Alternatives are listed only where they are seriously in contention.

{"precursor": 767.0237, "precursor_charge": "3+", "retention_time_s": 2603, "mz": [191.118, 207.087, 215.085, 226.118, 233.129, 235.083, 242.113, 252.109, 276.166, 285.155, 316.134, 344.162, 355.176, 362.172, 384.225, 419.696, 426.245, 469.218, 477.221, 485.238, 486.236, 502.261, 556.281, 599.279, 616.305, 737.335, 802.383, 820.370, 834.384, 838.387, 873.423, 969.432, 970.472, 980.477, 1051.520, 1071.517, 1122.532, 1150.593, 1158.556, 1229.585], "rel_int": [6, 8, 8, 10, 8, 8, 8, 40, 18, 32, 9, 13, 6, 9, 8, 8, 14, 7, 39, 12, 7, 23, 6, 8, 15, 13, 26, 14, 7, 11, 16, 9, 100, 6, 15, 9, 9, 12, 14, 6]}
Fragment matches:
276.17 → y2+ +TR
502.26 → y4+ +PE
616.31 → y5+ +N
802.38 → y6+ +W
873.42 → y7+ +A
970.47 → y8+ +P
1071.52 → y9+ +T
1158.56 → y10+ +S
1229.59 → y11+ +A
252.11 → b2+ +HN
477.22 → b4+ +PQ
737.34 → b6+ +PY
838.39 → b7+ +T
419.70 → b7++
969.43 → b8+ +M
485.24 → y4-NH3+
599.28 → y5-NH3+
235.08 → b2-NH3+
820.37 → b7-H2O+
226.12 → internal PQ
344.16 → internal PYT-H2O
355.18 → internal PAW
362.17 → internal PYT
469.22 → internal PAWN
486.24 → internal PQPY
What it could be:
  HNPQPYTMTASTPAWNPETR (confidence 99%)
Formula: C100H147N29O32S
Monoisotopic mass: 2298.0488 Da
Backbone bonds with an ion: 14 of 19
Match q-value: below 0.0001
Observed mass: 2298.049 Da

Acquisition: Organism: Leishmania mexicana MHOM/GT/2001/U1103. Conditions of this sample: strain: MHOM/GT/2001/U1103 Cas9 T7; material: flagellar skeletons (axonemes) of promastigotes; genotype: parental (Cas9 T7); extract: detergent- and salt-insoluble flagellar skeleton fraction. Proteins were digested with trypsin. How were the spectra acquired? On Q Exactive, using HCD.